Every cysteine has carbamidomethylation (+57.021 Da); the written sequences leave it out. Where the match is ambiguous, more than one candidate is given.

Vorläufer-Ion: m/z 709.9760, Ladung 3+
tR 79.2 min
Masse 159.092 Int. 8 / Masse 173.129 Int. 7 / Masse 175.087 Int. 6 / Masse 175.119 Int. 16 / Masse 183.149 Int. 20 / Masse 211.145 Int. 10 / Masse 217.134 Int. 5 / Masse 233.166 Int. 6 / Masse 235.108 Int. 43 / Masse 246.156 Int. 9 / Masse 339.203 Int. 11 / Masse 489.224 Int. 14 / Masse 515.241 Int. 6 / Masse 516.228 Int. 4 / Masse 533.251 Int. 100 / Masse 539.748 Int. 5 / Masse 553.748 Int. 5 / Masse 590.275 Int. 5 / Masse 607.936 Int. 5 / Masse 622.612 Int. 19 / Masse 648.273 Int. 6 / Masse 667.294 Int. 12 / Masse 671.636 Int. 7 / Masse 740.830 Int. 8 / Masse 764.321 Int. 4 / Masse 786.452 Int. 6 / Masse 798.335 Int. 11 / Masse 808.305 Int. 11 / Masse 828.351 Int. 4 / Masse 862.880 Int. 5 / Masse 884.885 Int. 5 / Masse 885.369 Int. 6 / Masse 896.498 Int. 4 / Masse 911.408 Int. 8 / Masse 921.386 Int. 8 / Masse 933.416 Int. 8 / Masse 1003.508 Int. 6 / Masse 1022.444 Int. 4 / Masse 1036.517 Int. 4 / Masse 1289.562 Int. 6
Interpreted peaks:
ion	m/z
y1	175.119
int. PL-CO	183.149
int. PL	211.145
a2	235.108
int. PLQ	339.203
y4-H2O	515.241
y4-NH3	516.228
y4	533.251
y15+++	622.612
y5	648.273
y16+++	671.636
y12++	764.321
y6	808.305
y13++	828.351
y14++	884.885
y7	921.386
y15++	933.416
y8	1022.444
Best candidate: DFPLQLPQETLCDPTCR with a calcium ion in place of two protons (+37.947 Da); the site is not settled [0.90]
Protein: Uncharacterized protein (DPMN_026951, A0A9D4LUD5)
Measured neutral mass: 2126.906 Da

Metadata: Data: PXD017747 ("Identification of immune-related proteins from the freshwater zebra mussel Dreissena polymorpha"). Sample organism: Dreissena polymorpha. The peptides come from proteins digested with trypsin. Note that the instrument was Q Exactive HF.